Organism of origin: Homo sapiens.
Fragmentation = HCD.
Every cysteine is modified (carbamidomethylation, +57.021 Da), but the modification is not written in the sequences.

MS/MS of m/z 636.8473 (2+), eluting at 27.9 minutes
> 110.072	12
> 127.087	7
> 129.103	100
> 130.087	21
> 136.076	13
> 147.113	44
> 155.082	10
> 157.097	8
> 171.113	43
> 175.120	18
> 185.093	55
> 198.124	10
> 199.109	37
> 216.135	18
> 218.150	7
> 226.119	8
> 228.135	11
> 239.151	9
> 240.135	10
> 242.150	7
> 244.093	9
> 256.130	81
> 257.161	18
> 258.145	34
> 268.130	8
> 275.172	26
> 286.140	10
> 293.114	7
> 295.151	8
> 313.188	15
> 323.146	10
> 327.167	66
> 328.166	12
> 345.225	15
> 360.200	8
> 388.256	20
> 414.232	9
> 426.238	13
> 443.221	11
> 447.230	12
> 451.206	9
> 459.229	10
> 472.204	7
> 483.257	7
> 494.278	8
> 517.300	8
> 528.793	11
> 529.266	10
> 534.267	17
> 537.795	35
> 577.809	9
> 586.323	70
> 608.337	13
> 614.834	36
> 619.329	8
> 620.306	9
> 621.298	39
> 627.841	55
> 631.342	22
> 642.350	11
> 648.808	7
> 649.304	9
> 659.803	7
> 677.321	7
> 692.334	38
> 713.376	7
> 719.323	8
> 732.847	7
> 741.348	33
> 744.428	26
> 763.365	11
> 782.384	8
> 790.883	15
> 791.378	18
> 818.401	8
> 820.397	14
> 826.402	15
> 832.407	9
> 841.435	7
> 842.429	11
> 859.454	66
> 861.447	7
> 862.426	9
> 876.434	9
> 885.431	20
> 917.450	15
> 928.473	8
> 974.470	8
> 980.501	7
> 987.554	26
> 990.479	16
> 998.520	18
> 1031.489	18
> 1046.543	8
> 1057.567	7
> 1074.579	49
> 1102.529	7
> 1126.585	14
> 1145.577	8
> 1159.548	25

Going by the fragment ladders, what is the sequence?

At charge 2+, a precursor m/z of 636.8473 gives a neutral mass of 1271.680 Da.

Reading from the C-terminal end, the y series starts at water plus a proton (19.018):
y1 147.113: +128.095 = K
y2 275.172: +128.059 = Q
y3 388.256: +113.084 = L/I
y4 517.300: +129.044 = possibly E
y5 631.342: +114.042 = N
y6 744.428: +113.086 = L/I
y7 859.454: +115.026 = D
y8 987.554: +128.100 = K
y9 1074.579: +87.025 = S
Interval from the last y ion to the full peptide (MH+): 198.11 = possibly P + T (order not shown)

b fragments, read from the N-terminus, starting with one proton (1.007):
b2 199.109: +198.102 = possibly P + T (order not shown)
b3 286.140: +87.031 = S
b4 414.232: +128.092 = K
b5 529.266: +115.034 = D
b6 642.350: +113.084 = L/I
b8 885.431: +243.081 = possibly D + Q, or E + N, or G + W (order not shown)
b9 998.520: +113.089 = L/I
b10 1126.585: +128.065 = Q
Step from the last b ion to MH+ less water: 128.09 = K

Putting the steps together: <198.102>SKDLN<129.044>LQK. This is not a full sequence. Mass does not tell L from I, so L stands for either.

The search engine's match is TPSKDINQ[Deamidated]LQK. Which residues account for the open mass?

TP weighs 198.100, for the gap of 198.102.
Q[Deamidated] weighs 129.043, for the gap of 129.044.
Whole peptide: calculated 1271.672 Da, measured 1271.680.

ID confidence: 0.95
Assigned peaks:
129.10	y1-H2O
130.09	y1-NH3
147.11	y1
157.10	PS-CO internal
171.11	a2
185.09	PS internal
198.12	SK-H2O internal
199.11	b2
216.14	SK internal
228.14	IN internal
242.15	LQ internal
244.09	NQ[Deamidated] internal
256.13	b5-H2O++
257.16	y2-H2O
258.15	a3
268.13	b3-H2O
275.17	y2
286.14	b3
313.19	PSK internal
388.26	y3
414.23	b4
443.22	b8++
472.20	DINQ[Deamidated] internal
494.28	y8++
517.30	y4
528.79	y9-H2O++
529.27	b5
537.80	y9++
577.81	y10-NH3++
586.32	y10++
627.84	precursor-H2O++
631.34	y5
642.35	b6
744.43	y6
841.44	y7-H2O
842.43	y7-NH3
859.45	y7
885.43	b8
980.50	b9-H2O
987.55	y8
998.52	b9
1057.57	y9-NH3
1074.58	y9
1126.59	b10